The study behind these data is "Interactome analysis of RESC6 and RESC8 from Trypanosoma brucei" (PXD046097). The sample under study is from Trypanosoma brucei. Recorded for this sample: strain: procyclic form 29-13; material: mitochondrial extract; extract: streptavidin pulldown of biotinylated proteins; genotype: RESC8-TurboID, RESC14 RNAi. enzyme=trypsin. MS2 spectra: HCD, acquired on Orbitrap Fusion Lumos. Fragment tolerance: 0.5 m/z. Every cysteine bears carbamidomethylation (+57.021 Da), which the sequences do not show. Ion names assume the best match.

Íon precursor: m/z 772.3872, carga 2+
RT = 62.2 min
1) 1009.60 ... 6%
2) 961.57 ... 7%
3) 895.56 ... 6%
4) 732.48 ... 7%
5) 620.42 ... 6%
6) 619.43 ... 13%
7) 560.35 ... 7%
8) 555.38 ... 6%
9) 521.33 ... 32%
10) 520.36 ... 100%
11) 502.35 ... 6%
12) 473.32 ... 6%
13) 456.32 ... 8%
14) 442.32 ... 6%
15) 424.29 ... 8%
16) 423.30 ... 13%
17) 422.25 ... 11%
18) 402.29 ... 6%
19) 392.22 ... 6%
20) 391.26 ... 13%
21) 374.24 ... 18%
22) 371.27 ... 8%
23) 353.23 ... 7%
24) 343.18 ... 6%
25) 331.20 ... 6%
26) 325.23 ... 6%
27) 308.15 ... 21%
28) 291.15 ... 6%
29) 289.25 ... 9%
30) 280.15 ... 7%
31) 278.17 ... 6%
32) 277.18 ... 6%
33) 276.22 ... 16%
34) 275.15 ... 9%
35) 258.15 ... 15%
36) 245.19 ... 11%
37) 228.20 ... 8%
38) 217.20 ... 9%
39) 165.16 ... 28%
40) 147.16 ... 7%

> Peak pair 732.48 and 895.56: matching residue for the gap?
A gap of 163.08 fits tyrosine (Y), residue mass 163.06.

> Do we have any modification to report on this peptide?
Modifications to report: none.

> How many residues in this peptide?
A total of 12 residues.

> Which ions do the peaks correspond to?
147.16 -> y1; 258.15 -> y2-H2O; 276.22 -> y2; 280.15 -> a2; 291.15 -> b2-NH3; 308.15 -> b2; 422.25 -> b3; 423.30 -> y3; 502.35 -> y4-H2O; 520.36 -> y4; 521.33 -> y4 isotope; 619.43 -> y5; 620.42 -> y5 isotope; 732.48 -> y6; 895.56 -> y7; 1009.60 -> y8

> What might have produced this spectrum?
FCNLNYLVPFEK
ID confidence: 99%

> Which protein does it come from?
Uncharacterized protein (Tb04.2H8.690, Q583Y4), residues 229 to 240.

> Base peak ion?
That peak, m/z 520.36, is y4: the last 4 residues (PFEK), charge 1+.